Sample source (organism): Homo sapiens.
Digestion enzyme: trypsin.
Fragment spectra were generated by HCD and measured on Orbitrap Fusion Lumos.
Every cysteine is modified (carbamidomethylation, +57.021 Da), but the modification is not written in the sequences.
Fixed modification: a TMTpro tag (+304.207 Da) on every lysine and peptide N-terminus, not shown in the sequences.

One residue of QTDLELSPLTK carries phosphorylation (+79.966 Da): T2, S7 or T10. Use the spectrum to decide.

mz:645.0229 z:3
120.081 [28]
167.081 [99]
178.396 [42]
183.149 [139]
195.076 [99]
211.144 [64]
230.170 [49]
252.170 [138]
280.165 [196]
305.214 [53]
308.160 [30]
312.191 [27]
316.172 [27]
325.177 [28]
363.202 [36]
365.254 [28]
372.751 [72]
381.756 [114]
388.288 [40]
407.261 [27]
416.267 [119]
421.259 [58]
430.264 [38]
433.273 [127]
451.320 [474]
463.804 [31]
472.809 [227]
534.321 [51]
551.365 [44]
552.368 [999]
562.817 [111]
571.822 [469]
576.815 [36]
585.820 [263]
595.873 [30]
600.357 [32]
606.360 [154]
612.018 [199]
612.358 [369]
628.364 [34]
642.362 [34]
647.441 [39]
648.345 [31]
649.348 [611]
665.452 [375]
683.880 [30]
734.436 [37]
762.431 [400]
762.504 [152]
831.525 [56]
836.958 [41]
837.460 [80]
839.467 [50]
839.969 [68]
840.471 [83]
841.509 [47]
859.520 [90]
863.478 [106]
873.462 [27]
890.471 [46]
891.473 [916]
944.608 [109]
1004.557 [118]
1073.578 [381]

The site that agrees with y2 at 552.368, y3 at 665.452 and y4 at 762.504 is S7 and not T10. Placement on S7 fits b3 at 649.348, b4 at 762.431 and b5 at 891.473; placement on T2 does not. Localized to S7: QTDLELS[Phospho]PLTK.

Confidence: 0.99
Peak annotations: int(PL-CO) = 183.149, int(PL) = 211.144, intact tag = 305.214, int(PLT) = 312.191, y4-H2O 2+ = 372.751, y4 2+ = 381.756, y5-H3PO4 2+ = 416.267, b1 = 433.273, y1 = 451.320, y6-H3PO4 2+ = 472.809, b2 = 534.321, y2 = 552.368, prec-H3PO4 3+ = 612.358, y3-H2O = 647.441, b3 = 649.348, y3 = 665.452, a4 = 734.436, b4 = 762.431, y4 = 762.504, y5-H3PO4 = 831.525, a5 = 863.478, b5-H2O = 873.462, b5 = 891.473, y6-H3PO4 = 944.608, b6 = 1004.557, b7-H3PO4 = 1073.578